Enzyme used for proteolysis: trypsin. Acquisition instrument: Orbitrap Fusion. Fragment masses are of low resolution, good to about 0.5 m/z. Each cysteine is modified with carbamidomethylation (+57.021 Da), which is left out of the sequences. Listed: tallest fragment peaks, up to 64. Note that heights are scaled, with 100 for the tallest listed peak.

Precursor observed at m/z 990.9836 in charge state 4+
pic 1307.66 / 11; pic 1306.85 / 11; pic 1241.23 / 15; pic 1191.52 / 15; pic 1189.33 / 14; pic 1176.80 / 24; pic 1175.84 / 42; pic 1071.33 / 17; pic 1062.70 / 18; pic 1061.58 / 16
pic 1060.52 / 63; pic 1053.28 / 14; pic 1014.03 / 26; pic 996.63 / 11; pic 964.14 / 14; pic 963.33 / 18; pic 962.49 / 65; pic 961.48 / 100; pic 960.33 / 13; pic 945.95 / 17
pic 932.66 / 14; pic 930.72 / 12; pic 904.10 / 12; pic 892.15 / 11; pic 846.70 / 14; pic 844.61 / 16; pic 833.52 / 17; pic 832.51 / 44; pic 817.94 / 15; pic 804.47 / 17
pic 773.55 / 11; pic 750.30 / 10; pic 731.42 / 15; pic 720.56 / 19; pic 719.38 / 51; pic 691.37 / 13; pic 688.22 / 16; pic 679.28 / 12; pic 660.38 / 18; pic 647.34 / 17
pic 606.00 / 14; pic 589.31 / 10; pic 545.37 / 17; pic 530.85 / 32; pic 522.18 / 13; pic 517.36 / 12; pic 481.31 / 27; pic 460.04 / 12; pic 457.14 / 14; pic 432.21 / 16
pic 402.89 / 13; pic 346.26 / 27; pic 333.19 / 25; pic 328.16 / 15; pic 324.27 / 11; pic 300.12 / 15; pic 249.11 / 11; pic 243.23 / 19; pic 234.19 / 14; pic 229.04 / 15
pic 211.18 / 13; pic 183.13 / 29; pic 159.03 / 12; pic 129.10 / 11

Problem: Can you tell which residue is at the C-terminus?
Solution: Lysine, written K.

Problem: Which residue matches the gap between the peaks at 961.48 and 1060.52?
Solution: The distance between the peaks is 99.04, which fits the residue mass of valine (V), 99.07.

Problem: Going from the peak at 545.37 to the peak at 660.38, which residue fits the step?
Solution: The gap amounts to 115.01; the matching residue is aspartate (D) at residue mass 115.03.

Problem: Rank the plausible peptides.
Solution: NGRDYIIEVMDSSMPLIGEHVEEDKQLMADLVVSK [strong, 90%]

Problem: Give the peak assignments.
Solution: 234.19: y2; 333.19: y3; 432.21: y4; 545.37: y5; 660.38: y6; 731.42: y7; 1014.03: y18^2; 1175.84: y21^2; 1241.23: y22^2; 328.16: b3; 719.38: b6; 832.51: b7; 961.48: b8; 481.31: b8^2; 1060.52: b9; 530.85: b9^2; 1191.52: b10; 996.63: b18^2; 129.10: y1-H2O; 300.12: a3; 691.37: a6; 804.47: a7; 720.56: b6 13C; 833.52: b7 13C; 962.49: b8 13C; 1061.58: b9 13C

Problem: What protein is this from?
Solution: Synapsin-3 (Syn3, O70441), residues 357 to 391.

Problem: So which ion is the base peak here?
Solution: m/z: 961.48 | Ion: b8 | Description: the first 8 residues (NGRDYIIE), charge 1+

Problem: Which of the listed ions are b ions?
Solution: b3, b6, b7, b8, b9, b10 and b18.

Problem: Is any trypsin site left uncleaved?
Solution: The missed-cleavage count is 2, with no cut after R3 and K25.